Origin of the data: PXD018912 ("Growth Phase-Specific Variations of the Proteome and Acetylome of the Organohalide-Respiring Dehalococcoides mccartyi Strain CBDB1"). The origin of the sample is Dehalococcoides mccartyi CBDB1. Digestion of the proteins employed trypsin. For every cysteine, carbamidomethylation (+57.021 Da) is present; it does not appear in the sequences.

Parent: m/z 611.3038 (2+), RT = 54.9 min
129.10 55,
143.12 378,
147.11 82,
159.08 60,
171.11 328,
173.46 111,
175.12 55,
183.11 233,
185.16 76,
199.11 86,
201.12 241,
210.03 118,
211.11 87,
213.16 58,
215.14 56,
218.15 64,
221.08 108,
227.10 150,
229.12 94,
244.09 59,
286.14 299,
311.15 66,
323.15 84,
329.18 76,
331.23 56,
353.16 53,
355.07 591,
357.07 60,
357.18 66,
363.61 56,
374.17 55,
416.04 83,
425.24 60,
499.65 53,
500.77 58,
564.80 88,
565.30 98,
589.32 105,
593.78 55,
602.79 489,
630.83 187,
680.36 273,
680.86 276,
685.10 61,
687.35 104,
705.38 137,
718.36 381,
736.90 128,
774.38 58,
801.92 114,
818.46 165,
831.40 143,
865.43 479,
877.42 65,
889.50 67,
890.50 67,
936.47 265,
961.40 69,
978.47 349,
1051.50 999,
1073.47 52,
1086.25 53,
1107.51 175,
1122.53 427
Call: VADAFEEELAK [secure, 99%]
Modifications: none
Theoretical neutral mass: 1220.5925 Da
Precursor error: +0.5 ppm
Backbone bonds with an ion: 9 of 10
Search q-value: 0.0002
Source protein: [Fe] hydrogenase, HymB subunit (hymB, A0A916KM88)
Measured neutral mass: 1220.593 Da
Assignments: 147.11 y1; 218.15 y2; 331.23 y3; 589.32 y5; 718.36 y6; 865.43 y7; 936.47 y8; 1051.50 y9; 1122.53 y10; 171.11 b2; 286.14 b3; 357.18 b4; 129.10 y1-H2O; 201.12 y2-NH3; 143.12 a2; 329.18 a4; 602.79 prec-NH3²⁺